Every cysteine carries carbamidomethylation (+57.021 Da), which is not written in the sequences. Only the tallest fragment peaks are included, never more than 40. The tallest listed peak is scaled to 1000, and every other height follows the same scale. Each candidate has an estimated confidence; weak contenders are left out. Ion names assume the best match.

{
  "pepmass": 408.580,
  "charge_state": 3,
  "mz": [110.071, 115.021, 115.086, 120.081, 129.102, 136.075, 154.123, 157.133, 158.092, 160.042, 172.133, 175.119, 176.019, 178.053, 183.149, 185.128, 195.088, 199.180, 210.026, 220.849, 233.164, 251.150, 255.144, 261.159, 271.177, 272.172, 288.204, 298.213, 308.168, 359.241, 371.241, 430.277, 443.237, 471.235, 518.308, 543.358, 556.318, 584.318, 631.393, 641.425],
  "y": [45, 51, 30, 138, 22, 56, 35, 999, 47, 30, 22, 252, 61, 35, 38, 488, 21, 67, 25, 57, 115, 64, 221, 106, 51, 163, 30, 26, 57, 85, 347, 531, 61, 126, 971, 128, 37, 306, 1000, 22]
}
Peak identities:
110.07  imm H
136.08  imm Y
158.09  y1-NH3
175.12  y1
251.15  b2
271.18  y2-NH3
288.20  y2
308.17  b3
359.24  y3
430.28  y4
443.24  a4
471.24  b4
543.36  y5
584.32  b5
Call: LHGYLPIAAIR - very high, 99%
Formula: C58H94N16O13
Theoretical neutral mass: 1222.7186 Da
Matched intensity: 26%
Cleavages seen: 9 of 10
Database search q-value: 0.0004

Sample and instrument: Digestion of the proteins employed trypsin. Instrument used: Orbitrap Fusion. The peak lists were processed by MaxQuant, which moves fragments of known charge to their 1+ m/z.